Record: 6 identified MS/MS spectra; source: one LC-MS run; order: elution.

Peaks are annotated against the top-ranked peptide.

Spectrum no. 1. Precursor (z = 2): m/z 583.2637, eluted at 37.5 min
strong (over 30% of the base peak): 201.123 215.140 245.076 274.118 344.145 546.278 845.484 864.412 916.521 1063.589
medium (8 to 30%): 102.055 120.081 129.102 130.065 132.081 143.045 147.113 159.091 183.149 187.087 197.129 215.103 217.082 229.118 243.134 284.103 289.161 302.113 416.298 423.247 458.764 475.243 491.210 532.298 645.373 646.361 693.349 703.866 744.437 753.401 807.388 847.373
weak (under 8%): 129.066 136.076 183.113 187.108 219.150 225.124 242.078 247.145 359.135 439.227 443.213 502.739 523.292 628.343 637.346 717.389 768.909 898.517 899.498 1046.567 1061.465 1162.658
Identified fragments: 289.16 = y3+, 475.24 = y4+, 546.28 = y5+, 693.35 = y6+, 807.39 = y7+, 864.41 = y8+, 302.11 = b2+, 359.14 = b3+, 284.10 = b2-H2O+, 274.12 = a2+, 120.08 = Imm-F, 159.09 = Imm-W
Candidate: DWGNFAWGGR
Posterior probability: 99%
Probably mixed in: EIVDEVFATVNDRIK (3+, m/z 583.31): 147.11 = y1+, 243.13 = b2+, 416.30 = y3+, 744.44 = y6+, 845.48 = y7+, 916.52 = y8+, 1063.59 = y9+, 1162.66 = y10+

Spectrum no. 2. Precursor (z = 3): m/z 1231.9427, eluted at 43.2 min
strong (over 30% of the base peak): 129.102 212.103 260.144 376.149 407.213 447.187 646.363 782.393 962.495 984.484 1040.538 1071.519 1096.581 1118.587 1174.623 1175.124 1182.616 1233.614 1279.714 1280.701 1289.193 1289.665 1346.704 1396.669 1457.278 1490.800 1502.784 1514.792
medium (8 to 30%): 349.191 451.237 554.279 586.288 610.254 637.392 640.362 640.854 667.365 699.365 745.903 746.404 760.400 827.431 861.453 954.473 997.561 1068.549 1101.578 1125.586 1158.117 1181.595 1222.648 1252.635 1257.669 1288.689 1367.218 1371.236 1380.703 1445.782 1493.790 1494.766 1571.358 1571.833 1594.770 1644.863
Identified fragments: 637.39 = y5+, 997.56 = y8+, 1279.71 = y11+, 640.36 = y11++, 1490.80 = y13+, 745.90 = y13++, 827.43 = y14++, 984.48 = b8+, 1071.52 = b9+, 1396.67 = b12+, 1594.77 = b14+, 129.10 = y1-H2O+, 746.40 = y13++ 13C
Candidate: AWIVRENDSPNNPTPYDAYPNPNAFNVTLYLK
Posterior probability: 90%
Probably mixed in: MKFFIDTANLAQIKEAQELGVLDGVTTNPSLMAK (3+, m/z 1231.98): 260.14 = b2+, 349.19 = y3+, 407.21 = b3+, 554.28 = b4+, 646.36 = y6+, 667.37 = b5+, 760.40 = y7+, 782.39 = b6+, 861.45 = y8+, 954.47 = b8+, 962.50 = y9+, 1118.59 = y11+, 1181.60 = b10+, 1233.61 = y12+, 1252.64 = b11+, 1346.70 = y13+, 1380.70 = b12+, 1493.79 = b13+, 1502.78 = y15+

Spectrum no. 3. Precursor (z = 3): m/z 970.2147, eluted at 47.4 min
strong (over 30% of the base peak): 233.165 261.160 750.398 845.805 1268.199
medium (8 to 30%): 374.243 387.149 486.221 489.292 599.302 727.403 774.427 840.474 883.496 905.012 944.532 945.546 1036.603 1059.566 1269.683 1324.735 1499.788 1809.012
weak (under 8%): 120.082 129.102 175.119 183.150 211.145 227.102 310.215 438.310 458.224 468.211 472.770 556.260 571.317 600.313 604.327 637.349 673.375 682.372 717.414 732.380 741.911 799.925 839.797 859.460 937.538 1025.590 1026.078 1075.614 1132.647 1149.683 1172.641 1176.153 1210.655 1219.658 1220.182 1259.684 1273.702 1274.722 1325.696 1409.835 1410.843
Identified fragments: 175.12 = y1+, 489.29 = y3+, 604.33 = y4+, 717.41 = y5+, 774.43 = y6+, 944.53 = y8+, 472.77 = y8++, 1059.57 = y9+, 1172.64 = y10+, 1273.70 = y11+, 637.35 = y11++, 1499.79 = y13+, 750.40 = y13++, 799.93 = y14++, 1809.01 = y16+, 905.01 = y16++, 1025.59 = y18++, 1132.65 = y20++, 1176.15 = y21++, 1219.66 = y22++, 1268.20 = y23++, 845.81 = y23+++, 1324.74 = y24++, 883.50 = y24+++, 261.16 = b2+, 374.24 = b3+, 859.46 = b8+, 1409.84 = b13+, 1210.66 = b23++, 1259.68 = y23-NH3++, 233.17 = a2+, 183.15 = int. LP-CO, 211.15 = int. LP, 227.10 = int. PE, 310.22 = int. PIV, 387.15 = int. PSSD, 438.31 = int. VLKP, 486.22 = int. PSSDV, 556.26 = int. PETLD, 599.30 = int. PSSDVL, 120.08 = Imm-F, 1410.84 = b13+ 13C
Candidate: FLLPSSDVLKPIVPETLDGLGLDWKR
Posterior probability: 99%

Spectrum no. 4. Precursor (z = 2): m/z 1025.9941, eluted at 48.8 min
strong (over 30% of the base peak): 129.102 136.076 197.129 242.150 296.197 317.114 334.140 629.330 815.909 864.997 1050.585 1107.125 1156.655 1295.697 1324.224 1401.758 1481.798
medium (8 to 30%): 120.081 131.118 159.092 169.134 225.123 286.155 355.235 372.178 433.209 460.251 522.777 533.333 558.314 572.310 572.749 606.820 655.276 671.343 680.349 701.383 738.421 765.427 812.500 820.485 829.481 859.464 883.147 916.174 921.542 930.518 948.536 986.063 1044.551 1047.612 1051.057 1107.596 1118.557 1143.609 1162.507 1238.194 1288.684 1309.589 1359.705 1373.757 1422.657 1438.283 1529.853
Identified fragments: 334.14 = y2+, 433.21 = y3+, 629.33 = y5+, 1162.51 = b10+, 1422.66 = b12+, 572.75 = b10-H2O++, 120.08 = Imm-F, 159.09 = Imm-W
Candidate: NNEKESEMTVFLPVVWE
Posterior probability: 90%

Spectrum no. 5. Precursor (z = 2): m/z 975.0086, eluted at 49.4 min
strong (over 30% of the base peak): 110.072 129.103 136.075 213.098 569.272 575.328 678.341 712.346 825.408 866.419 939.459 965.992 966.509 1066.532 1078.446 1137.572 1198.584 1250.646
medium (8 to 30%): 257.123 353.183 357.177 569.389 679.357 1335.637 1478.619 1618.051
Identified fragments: 678.34 = y6+, 866.42 = y8+, 1066.53 = y10+, 1137.57 = y11+, 1250.65 = y12+, 257.12 = b2+, 129.10 = y1-H2O+, 353.18 = b3-NH3+, 965.99 = p-H2O++, 966.51 = p-NH3++
Candidate: QQLESILASLGMPSAEFK
Posterior probability: 90%

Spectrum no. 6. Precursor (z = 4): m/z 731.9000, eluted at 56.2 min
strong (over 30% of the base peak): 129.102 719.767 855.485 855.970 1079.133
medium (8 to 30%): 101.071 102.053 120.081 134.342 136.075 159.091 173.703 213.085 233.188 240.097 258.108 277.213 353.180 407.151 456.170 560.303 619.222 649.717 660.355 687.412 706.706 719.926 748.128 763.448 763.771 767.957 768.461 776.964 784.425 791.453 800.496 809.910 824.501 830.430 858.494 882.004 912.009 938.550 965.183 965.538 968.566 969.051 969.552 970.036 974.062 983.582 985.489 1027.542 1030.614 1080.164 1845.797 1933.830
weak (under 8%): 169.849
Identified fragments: 767.96 = y13++, 824.50 = y14++, 882.00 = y15++, 938.55 = y16++, 974.06 = y17++, 649.72 = y17+++, 1030.61 = y18++, 687.41 = y18+++, 1079.13 = y19++, 719.77 = y19+++, 763.45 = y20+++, 213.09 = b2-H2O+, 456.17 = b4-H2O+, 619.22 = b5-H2O+, 102.05 = a1+, 407.15 = int. ENY, 101.07 = Imm-Q, 136.08 = Imm-Y, 768.46 = y13++ 13C
Candidate: ETENYMPLALDISHKILQELAALRR
Posterior probability: 90%

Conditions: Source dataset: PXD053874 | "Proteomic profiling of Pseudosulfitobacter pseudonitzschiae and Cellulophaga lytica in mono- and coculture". The study's record names Cellulophaga lytica and Pseudosulfitobacter pseudonitzschiae. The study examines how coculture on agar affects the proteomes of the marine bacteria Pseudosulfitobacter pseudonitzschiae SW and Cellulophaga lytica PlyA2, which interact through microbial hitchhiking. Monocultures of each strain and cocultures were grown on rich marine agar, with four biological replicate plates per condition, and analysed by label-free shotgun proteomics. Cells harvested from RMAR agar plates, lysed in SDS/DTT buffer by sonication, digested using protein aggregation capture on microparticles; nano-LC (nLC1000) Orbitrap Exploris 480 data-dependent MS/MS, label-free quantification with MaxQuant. Experimental condition: material: cells from agar colonies; medium: RMAR agar (1.2% agar). The proteins had been digested by trypsin. Spectra were acquired by HCD fragmentation; the instrument was Orbitrap Exploris 480.